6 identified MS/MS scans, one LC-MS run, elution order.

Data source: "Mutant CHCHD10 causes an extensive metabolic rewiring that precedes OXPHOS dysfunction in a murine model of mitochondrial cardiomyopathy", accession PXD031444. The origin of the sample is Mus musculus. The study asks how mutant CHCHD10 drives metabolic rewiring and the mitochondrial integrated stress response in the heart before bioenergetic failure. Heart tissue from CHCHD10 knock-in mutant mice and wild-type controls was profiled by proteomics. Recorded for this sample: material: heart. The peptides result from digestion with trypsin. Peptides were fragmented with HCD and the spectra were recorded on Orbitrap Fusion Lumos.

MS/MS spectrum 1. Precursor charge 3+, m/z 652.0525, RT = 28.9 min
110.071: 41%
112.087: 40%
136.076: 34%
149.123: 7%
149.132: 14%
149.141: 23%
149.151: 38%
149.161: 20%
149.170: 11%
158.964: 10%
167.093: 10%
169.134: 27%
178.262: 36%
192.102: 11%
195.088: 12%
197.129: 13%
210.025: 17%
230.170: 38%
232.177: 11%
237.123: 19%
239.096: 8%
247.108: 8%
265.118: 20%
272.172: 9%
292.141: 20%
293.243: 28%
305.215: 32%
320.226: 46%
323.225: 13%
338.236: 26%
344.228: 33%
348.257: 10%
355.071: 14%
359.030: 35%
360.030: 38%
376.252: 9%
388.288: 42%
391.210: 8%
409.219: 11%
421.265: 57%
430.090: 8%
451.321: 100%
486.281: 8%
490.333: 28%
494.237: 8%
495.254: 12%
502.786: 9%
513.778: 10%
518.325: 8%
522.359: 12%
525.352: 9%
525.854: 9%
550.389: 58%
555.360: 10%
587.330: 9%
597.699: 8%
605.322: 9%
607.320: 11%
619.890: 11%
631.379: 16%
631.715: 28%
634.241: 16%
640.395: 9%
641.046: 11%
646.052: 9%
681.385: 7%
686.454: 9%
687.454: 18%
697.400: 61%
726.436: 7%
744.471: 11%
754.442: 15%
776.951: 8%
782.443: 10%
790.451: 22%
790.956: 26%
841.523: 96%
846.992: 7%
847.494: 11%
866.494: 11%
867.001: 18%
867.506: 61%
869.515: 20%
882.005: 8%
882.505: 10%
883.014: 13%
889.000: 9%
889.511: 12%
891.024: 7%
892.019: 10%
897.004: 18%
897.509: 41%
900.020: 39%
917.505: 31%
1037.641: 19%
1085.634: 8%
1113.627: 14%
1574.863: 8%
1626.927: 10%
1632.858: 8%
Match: YTYGK[+304.2071]PVPGHVK[+304.2071] (prob. 99%)
PTMs: a TMTpro tag on K5 and a TMTpro tag on K12
Theoretical neutral mass: 1953.1333 Da
Cleavages seen: 8 of 11
Species: Mus musculus
Observed mass: 1953.136 Da
Annotation:
m/z 451.321: y(1)
m/z 550.389: y(2)
m/z 687.454: y(3)
m/z 344.228: y(3)²⁺
m/z 744.471: y(4)
m/z 841.523: y(5)
m/z 421.265: y(5)²⁺
m/z 1037.641: y(7)
m/z 597.699: y(11)³⁺
m/z 265.118: b(2)
m/z 917.505: b(5)
m/z 1113.627: b(7)
m/z 247.108: b(2)-H2O
m/z 237.123: a(2)
m/z 889.511: a(5)
m/z 1085.634: a(7)
m/z 646.052: p-H2O³⁺
m/z 292.141: PGH internal
m/z 391.210: VPGH internal
m/z 587.330: PVPGHV internal
m/z 686.454: GK[+304.2071]PV internal
m/z 754.442: TYGK[+304.2071] internal
m/z 110.071: immonium H
m/z 136.076: immonium Y
m/z 305.215: tag ion

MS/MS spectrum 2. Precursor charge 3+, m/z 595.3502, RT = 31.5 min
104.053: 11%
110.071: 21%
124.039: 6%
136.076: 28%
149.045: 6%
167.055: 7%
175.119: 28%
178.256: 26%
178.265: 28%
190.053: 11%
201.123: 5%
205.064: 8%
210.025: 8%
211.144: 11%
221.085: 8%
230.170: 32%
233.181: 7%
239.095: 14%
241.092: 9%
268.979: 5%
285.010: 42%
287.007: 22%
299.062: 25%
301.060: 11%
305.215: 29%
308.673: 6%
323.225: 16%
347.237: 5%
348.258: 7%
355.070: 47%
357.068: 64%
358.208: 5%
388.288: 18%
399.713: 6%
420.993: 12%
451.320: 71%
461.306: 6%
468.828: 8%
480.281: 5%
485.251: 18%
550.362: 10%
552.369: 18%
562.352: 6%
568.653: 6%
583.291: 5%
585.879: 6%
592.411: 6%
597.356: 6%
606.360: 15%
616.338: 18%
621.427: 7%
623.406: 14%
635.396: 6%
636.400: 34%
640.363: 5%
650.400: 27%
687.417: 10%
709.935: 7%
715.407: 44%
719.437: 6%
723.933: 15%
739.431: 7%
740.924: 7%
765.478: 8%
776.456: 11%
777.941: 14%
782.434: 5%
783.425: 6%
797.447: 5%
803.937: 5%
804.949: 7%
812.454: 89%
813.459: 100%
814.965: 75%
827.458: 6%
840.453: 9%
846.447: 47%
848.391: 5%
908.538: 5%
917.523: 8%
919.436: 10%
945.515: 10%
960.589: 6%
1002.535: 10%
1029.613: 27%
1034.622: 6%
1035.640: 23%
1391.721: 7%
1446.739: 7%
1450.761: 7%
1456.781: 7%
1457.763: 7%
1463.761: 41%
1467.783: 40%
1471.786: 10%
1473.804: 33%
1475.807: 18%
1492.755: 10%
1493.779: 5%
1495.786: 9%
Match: K[+304.2071]K[+304.2071]AYAEFYR (prob. 85%)
PTMs: a TMTpro tag on K1 and a TMTpro tag on K2
Theoretical neutral mass: 1783.0278 Da
Cleavages seen: 7 of 8
Species: Mus musculus
Observed mass: 1783.029 Da
Annotation:
m/z 175.119: y(1)
m/z 485.251: y(3)
m/z 848.391: y(6)
m/z 919.436: y(7)
m/z 468.828: b(3)²⁺
m/z 550.362: b(4)²⁺
m/z 585.879: b(5)²⁺
m/z 650.400: b(6)²⁺
m/z 723.933: b(7)²⁺
m/z 136.076: immonium Y
m/z 305.215: tag ion

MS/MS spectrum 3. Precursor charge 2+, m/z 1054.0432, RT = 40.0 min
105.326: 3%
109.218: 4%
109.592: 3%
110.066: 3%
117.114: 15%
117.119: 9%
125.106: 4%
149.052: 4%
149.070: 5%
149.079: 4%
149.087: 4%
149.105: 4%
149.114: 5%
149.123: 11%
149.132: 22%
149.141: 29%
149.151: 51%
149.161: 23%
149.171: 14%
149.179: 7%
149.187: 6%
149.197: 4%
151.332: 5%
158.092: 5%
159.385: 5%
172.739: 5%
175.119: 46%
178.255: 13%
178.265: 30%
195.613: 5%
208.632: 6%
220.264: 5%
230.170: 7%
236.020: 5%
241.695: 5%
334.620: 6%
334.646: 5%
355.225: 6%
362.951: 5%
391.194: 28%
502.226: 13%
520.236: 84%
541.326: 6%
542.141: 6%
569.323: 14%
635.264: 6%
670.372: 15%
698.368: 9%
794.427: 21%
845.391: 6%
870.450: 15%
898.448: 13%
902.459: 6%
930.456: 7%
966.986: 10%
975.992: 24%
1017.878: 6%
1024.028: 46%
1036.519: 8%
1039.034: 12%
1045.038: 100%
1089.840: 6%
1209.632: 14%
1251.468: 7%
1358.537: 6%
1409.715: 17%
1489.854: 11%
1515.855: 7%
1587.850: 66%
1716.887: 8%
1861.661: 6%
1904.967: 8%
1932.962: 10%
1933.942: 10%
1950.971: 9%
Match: [+304.2071]-LEEAEK[+304.2071]AADESER with a sodium ion in place of a proton (+21.982 Da) (unlocalised) (prob. 90%)
Observed mass: 2106.072 Da
Annotation:
m/z 175.119: y(1)
m/z 391.194: y(3)
m/z 520.236: y(4)
m/z 635.264: y(5)
m/z 1209.632: y(8)
m/z 1409.715: y(10)
m/z 845.391: y(12)²⁺
m/z 569.323: b(2)
m/z 698.368: b(3)
m/z 898.448: b(5)
m/z 1587.850: b(9)
m/z 794.427: b(9)²⁺
m/z 1716.887: b(10)
m/z 902.459: b(11)²⁺
m/z 1932.962: b(12)
m/z 966.986: b(12)²⁺
m/z 158.092: y(1)-NH3
m/z 502.226: y(4)-H2O
m/z 541.326: a(2)
m/z 670.372: a(3)
m/z 870.450: a(5)
m/z 1904.967: a(12)
m/z 1045.038: p-H2O²⁺

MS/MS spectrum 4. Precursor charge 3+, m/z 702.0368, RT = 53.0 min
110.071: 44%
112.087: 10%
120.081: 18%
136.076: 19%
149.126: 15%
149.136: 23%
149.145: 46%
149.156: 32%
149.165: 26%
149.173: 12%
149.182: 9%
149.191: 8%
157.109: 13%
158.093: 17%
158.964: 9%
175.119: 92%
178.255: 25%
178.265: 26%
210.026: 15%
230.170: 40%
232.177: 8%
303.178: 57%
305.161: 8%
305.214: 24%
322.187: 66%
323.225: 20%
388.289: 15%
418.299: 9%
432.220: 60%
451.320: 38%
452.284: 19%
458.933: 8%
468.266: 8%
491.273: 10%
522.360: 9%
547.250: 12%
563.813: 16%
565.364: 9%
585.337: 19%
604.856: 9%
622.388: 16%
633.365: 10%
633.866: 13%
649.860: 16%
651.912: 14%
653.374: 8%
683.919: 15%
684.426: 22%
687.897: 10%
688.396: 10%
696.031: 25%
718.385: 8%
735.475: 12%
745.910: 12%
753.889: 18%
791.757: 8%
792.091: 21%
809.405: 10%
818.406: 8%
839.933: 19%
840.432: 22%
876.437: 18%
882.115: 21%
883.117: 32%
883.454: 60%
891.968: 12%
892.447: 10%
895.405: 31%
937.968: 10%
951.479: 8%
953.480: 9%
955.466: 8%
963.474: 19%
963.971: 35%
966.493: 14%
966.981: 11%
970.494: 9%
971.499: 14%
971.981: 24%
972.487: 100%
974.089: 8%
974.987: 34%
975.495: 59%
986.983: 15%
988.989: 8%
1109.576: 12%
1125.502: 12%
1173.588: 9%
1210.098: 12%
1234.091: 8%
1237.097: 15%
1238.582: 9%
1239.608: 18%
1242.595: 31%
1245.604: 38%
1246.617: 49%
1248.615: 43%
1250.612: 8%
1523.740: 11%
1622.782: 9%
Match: [+304.2071]-FRVTGLTEGHSYEFR selected as M+1 (prob. 99%)
PTMs: a TMTpro tag on the N-terminus
Theoretical neutral mass: 2102.0870 Da
Cleavages seen: 7 of 14
Species: Mus musculus
Observed mass: 2103.089 Da (M+1 peak)
Annotation:
m/z 175.119: y(1)
m/z 322.187: y(2)
m/z 895.405: y(7)
m/z 1125.502: y(9)
m/z 1238.582: y(10)
m/z 452.284: b(1)
m/z 604.856: b(8)²⁺
m/z 633.365: b(9)²⁺
m/z 157.109: y(1)-H2O
m/z 158.093: y(1)-NH3
m/z 305.161: y(2)-NH3
m/z 696.031: p-NH3³⁺
m/z 110.071: immonium H
m/z 112.087: immonium R-NH3
m/z 120.081: immonium F
m/z 136.076: immonium Y
m/z 305.214: tag ion
m/z 633.866: b(9)²⁺ M+1

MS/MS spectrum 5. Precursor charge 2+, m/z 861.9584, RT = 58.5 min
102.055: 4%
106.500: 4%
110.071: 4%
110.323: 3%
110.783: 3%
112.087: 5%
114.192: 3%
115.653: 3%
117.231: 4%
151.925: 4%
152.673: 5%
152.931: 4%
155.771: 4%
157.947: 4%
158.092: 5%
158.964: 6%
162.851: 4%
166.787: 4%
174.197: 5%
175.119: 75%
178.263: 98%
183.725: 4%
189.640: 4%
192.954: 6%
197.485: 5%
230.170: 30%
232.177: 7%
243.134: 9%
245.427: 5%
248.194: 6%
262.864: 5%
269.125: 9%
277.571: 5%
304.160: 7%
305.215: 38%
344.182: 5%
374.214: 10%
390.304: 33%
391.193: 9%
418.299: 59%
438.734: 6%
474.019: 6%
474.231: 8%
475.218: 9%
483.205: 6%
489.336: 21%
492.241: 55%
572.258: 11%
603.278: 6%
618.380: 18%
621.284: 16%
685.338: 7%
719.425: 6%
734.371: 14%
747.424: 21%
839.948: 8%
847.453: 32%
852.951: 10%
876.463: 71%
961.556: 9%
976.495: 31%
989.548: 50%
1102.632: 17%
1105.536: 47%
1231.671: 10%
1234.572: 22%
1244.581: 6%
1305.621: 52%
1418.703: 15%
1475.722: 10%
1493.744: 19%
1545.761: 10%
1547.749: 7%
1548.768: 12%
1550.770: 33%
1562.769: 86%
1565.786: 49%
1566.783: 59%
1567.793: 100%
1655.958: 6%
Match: [+304.2071]-LAEQ[+0.9840]ELIETSER (prob. 99%)
PTMs: a TMTpro tag on the N-terminus and deamidation on Q4
Theoretical neutral mass: 1721.9008 Da
Cleavages seen: 11 of 11
Observed mass: 1721.902 Da
Annotation:
m/z 175.119: y(1)
m/z 304.160: y(2)
m/z 391.193: y(3)
m/z 492.241: y(4)
m/z 621.284: y(5)
m/z 734.371: y(6)
m/z 847.453: y(7)
m/z 976.495: y(8)
m/z 1105.536: y(9)
m/z 1234.572: y(10)
m/z 1305.621: y(11)
m/z 418.299: b(1)
m/z 489.336: b(2)
m/z 618.380: b(3)
m/z 747.424: b(4)
m/z 876.463: b(5)
m/z 989.548: b(6)
m/z 1102.632: b(7)
m/z 1231.671: b(8)
m/z 158.092: y(1)-NH3
m/z 474.231: y(4)-H2O
m/z 475.218: y(4)-NH3
m/z 603.278: y(5)-H2O
m/z 390.304: a(1)
m/z 719.425: a(4)
m/z 961.556: a(6)
m/z 852.951: p-H2O²⁺
m/z 243.134: EL internal
m/z 344.182: IET internal
m/z 102.055: immonium E
m/z 112.087: immonium R-NH3
m/z 305.215: tag ion

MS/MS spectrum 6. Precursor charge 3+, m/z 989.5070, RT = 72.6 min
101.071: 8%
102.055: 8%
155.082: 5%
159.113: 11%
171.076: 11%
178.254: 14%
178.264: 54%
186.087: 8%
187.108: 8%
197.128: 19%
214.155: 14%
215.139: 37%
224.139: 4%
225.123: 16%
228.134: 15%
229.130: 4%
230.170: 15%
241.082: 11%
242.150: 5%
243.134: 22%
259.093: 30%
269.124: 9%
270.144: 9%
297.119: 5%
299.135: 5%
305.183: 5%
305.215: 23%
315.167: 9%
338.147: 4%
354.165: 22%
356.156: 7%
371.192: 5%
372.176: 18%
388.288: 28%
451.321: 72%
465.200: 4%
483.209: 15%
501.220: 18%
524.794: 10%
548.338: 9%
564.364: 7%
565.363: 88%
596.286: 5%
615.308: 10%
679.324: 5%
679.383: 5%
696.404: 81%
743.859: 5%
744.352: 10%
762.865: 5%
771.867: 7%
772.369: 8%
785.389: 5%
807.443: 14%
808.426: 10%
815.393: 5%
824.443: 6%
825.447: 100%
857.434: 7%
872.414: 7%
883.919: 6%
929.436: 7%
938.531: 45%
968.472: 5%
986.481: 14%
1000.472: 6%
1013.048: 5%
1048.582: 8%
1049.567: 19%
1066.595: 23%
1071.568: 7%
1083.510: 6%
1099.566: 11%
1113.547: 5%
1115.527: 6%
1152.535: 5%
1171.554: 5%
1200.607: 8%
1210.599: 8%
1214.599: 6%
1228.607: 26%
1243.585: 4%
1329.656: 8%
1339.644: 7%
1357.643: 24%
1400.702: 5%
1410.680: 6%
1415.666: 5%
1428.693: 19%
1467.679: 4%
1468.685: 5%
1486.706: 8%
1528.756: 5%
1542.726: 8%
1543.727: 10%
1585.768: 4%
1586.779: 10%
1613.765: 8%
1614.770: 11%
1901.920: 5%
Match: ELEEISERLEEAGGATSVQIEMNK[+304.2071] (prob. 99%)
PTMs: a TMTpro tag on K24
Theoretical neutral mass: 2965.4875 Da
Cleavages seen: 16 of 23
Observed mass: 2965.499 Da
Annotation:
m/z 451.321: y(1)
m/z 565.363: y(2)
m/z 696.404: y(3)
m/z 825.447: y(4)
m/z 938.531: y(5)
m/z 1066.595: y(6)
m/z 243.134: b(2)
m/z 372.176: b(3)
m/z 501.220: b(4)
m/z 986.481: b(8)
m/z 1099.566: b(9)
m/z 1228.607: b(10)
m/z 1357.643: b(11)
m/z 679.324: b(11)²⁺
m/z 1428.693: b(12)
m/z 1542.726: b(14)
m/z 771.867: b(14)²⁺
m/z 1613.765: b(15)
m/z 548.338: y(2)-NH3
m/z 679.383: y(3)-NH3
m/z 807.443: y(4)-H2O
m/z 808.426: y(4)-NH3
m/z 1048.582: y(6)-H2O
m/z 1049.567: y(6)-NH3
m/z 524.794: y(6)-H2O²⁺
m/z 225.123: b(2)-H2O
m/z 354.165: b(3)-H2O
m/z 483.209: b(4)-H2O
m/z 596.286: b(5)-H2O
m/z 968.472: b(8)-H2O
m/z 1210.599: b(10)-H2O
m/z 1339.644: b(11)-H2O
m/z 1410.680: b(12)-H2O
m/z 1468.685: b(13)-NH3
m/z 762.865: b(14)-H2O²⁺
m/z 102.055: a(1)
m/z 215.139: a(2)
m/z 1071.568: a(9)
m/z 1200.607: a(10)
m/z 1329.656: a(11)
m/z 1585.768: a(15)
m/z 159.113: SV-CO internal
m/z 186.087: AGG internal
m/z 187.108: SV internal
m/z 214.155: QI-CO internal
m/z 228.134: VQ internal
m/z 241.082: EE-H2O internal
m/z 242.150: QI internal
m/z 259.093: EE internal
m/z 315.167: SVQ internal
m/z 371.192: QIE internal
m/z 101.071: immonium Q
m/z 305.215: tag ion
m/z 772.369: b(14)²⁺ M+1
m/z 1543.727: b(14) M+1
m/z 1614.770: b(15) M+1